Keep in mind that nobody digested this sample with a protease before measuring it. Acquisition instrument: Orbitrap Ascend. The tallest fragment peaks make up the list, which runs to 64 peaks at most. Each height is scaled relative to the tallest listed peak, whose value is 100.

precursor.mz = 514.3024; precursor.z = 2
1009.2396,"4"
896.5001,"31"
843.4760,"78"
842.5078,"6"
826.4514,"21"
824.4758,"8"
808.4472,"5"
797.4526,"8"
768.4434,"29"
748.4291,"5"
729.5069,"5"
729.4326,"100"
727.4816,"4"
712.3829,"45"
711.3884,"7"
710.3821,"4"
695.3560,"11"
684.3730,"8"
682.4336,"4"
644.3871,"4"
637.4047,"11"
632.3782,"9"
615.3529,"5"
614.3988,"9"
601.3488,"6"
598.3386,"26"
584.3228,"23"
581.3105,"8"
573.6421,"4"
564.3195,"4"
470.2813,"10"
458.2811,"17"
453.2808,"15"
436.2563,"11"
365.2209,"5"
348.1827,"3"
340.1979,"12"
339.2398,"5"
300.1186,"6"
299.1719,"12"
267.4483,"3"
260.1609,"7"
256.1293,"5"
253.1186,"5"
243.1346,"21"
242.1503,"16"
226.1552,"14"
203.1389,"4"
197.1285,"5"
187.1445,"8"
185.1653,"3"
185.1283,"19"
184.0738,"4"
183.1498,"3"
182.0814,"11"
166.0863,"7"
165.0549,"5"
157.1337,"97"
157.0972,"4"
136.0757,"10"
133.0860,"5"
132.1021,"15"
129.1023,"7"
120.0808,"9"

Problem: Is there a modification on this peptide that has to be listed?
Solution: No, none to report.

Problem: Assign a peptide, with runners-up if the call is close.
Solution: AINPKLMQL [very high, 99%]

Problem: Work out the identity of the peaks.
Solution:
132.1021,y1+
157.1337,a2+
185.1283,b2+
226.1552,int. PK
242.1503,y2-H2O+
243.1346,y2-NH3+
260.1609,y2+
299.1719,b3+
339.2398,int. PKL
340.1979,int. NPK
365.2209,y6++
453.2808,int. INPK
470.2813,int. PKLM
598.3386,int. PKLMQ
615.3529,y5-NH3+
632.3782,y5+
637.4047,b6+
729.4326,y6+
768.4434,b7+
826.4514,y7-NH3+
843.4760,y7+
896.5001,b8+

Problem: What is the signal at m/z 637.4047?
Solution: The ion at m/z 637.4047 is b6+, corresponding to the first 6 residues (AINPKL), charge 1+.

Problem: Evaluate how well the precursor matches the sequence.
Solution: The expected m/z is 514.3021, making the error +0.6 ppm.

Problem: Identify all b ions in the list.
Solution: b2, b3, b6, b7 and b8.

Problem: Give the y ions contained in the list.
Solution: y1, y2, y5, y6 and y7.